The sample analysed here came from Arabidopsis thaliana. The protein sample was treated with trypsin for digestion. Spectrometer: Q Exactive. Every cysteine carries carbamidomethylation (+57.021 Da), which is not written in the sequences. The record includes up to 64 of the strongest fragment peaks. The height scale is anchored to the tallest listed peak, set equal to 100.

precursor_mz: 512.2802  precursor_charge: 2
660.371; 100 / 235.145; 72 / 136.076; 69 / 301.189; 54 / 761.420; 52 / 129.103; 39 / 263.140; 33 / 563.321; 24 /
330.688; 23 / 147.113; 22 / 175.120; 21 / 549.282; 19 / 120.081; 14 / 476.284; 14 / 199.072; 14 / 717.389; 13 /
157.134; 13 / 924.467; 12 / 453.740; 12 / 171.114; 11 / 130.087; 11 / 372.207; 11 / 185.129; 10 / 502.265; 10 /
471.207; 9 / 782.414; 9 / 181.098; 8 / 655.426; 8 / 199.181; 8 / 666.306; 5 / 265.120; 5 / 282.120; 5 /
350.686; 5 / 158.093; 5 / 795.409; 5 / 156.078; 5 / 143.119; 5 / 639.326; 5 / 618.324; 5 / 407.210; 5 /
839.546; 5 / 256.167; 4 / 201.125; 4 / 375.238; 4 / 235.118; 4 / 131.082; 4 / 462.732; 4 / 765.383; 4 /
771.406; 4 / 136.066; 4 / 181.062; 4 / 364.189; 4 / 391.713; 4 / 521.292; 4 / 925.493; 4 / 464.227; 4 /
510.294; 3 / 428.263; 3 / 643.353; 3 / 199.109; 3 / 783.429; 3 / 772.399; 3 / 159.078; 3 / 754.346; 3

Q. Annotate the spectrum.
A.
- y1 +R, 175.120
- y3 +SL, 375.238
- y4 +T, 476.284
- y5 +S, 563.321
- y6 +P, 660.371
- y6++, 330.688
- y7 +T, 761.420
- b2 +VY, 263.140
- b3 +T, 364.189
- y1-NH3, 158.093
- y6-NH3, 643.353
- y7-H2O++, 372.207
- y8-H2O++, 453.740
- a2, 235.145
- int(TP-CO), 171.114
- int(TP-H2O), 181.098
- int(TP), 199.109
- int(SL), 201.125
- int(YT), 265.120
- imm. Y, 136.076

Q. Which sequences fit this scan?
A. VYTPSTSLR
Est. probability: 0.99

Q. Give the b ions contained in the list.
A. b2 and b3.

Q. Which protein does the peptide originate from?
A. Uncharacterized protein (C24_LOCUS2236, A0A5S9VG21), residues 510 to 518 (not unique: other genes encoding it, 6).